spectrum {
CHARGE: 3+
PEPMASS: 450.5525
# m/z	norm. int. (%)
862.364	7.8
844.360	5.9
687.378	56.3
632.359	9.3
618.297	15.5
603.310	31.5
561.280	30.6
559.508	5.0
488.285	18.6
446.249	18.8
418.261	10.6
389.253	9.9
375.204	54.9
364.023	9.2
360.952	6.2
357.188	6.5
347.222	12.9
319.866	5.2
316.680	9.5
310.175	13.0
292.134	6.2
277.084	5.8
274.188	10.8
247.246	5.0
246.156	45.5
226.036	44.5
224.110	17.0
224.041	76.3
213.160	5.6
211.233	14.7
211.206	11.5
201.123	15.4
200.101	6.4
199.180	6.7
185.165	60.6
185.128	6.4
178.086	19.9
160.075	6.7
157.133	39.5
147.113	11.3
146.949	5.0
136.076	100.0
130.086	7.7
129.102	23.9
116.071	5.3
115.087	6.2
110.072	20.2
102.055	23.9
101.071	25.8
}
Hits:
1) RAFADGEDLEAR, confident
Error: -1.1 ppm
Share of listed intensity explained: 28%
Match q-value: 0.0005
Species: Bacillus subtilis
Observed mass: 1348.636 Da
Interpreted peaks:
ion	m/z
immonium E	102.06
y2	246.16
a3	347.22
y3-H2O	357.19
y3	375.20
b4	446.25
y4	488.29
b5	561.28
y5	603.31
b6	618.30
b8-H2O	844.36
b8	862.36

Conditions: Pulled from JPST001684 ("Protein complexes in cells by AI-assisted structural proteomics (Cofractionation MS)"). Sample source (organism): Bacillus subtilis subsp. subtilis str. 168. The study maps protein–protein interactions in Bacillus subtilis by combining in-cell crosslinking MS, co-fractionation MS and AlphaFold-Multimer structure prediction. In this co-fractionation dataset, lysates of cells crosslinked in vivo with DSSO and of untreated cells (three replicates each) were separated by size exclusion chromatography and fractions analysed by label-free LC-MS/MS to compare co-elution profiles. Sample conditions: strain: 168. The proteins underwent trypsin digestion. MS used: Q Exactive.